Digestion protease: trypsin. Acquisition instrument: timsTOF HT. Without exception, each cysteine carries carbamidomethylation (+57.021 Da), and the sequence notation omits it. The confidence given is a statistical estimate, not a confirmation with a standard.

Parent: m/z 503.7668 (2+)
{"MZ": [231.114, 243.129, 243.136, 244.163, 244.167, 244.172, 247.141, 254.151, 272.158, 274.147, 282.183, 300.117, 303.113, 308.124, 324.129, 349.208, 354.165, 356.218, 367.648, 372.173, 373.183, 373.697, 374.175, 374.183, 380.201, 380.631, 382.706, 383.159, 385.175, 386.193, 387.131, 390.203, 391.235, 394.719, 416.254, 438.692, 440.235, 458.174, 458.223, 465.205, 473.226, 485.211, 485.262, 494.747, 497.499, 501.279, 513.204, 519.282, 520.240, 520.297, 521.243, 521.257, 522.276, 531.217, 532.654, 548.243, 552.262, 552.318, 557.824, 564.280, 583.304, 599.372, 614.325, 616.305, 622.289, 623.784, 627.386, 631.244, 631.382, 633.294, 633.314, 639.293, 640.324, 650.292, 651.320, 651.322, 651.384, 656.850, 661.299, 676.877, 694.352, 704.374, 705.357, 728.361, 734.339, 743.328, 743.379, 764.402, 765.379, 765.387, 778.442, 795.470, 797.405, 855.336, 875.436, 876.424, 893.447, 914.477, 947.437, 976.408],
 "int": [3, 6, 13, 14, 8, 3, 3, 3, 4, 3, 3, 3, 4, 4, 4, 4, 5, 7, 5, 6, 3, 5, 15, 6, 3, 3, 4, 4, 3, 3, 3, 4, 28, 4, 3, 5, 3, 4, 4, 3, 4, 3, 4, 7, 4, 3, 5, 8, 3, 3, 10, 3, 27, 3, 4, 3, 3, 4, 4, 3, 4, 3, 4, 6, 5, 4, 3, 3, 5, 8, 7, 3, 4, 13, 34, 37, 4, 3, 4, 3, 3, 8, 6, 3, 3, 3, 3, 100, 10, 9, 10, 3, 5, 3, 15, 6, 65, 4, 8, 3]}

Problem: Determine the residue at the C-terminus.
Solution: That is lysine (K).

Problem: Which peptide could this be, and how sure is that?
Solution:
1. LEIEMFPK [near certain]

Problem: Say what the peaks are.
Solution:
- 244.167: y(2)
- 391.235: y(3)
- 522.276: y(4)
- 651.320: y(5)
- 764.402: y(6)
- 382.706: y(6) 2+
- 893.447: y(7)
- 243.136: b(2)
- 356.218: b(3)
- 485.262: b(4)
- 616.305: b(5)
- 633.314: y(5)-H2O
- 373.697: y(6)-H2O 2+
- 875.436: y(7)-H2O
- 876.424: y(7)-NH3
- 374.175: IEM internal
- 521.243: IEMF internal

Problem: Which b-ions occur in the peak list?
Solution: b2, b3, b4 and b5.

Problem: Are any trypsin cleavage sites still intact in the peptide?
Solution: None present.